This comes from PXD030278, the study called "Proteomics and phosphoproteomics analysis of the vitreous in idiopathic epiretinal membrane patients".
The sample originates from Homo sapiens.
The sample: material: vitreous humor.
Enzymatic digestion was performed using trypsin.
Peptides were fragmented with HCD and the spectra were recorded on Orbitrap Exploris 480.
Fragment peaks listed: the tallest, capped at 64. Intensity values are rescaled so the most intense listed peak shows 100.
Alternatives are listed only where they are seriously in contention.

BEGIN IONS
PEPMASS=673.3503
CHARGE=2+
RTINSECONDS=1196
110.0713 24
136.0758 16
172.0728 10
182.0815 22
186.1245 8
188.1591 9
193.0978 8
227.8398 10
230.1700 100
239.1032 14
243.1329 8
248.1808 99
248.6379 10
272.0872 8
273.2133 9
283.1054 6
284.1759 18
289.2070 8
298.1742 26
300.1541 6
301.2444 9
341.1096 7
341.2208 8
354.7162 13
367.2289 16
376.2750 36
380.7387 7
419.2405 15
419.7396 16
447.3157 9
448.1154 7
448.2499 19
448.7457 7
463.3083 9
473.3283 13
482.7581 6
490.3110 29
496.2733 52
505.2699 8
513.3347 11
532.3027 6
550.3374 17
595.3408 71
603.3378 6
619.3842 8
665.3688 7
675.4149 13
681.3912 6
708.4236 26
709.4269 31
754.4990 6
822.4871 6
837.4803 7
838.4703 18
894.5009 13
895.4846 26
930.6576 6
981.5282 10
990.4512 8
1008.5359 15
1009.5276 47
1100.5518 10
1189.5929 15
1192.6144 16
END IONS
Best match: (tmt)-HEVLEGNVGY
Confidence: 0.99
PTMs: a TMT 6/10/11-plex tag on the N-terminus | Molecular formula: C57[13C]4H93N14[15N]O19 | Theoretical neutral mass: 1344.6877 Da | Precursor error: -1.2 ppm | Backbone bonds with an ion: 9 of 9 | Protein's organism: Homo sapiens | Measured neutral mass: 1344.686 Da | Termini: one end was not made by the enzyme | Order not shown by the fragments: none
Labelled peaks:
110.0713  imm(H)
136.0758  imm(Y)
182.0815  y1
230.1700  intact tag
239.1032  y2
300.1541  internal LEG
367.2289  b1
419.2405  b5++
419.7396  b5++ iso1
496.2733  b2
595.3408  b3
708.4236  b4
837.4803  b5
894.5009  b6
1008.5359  b7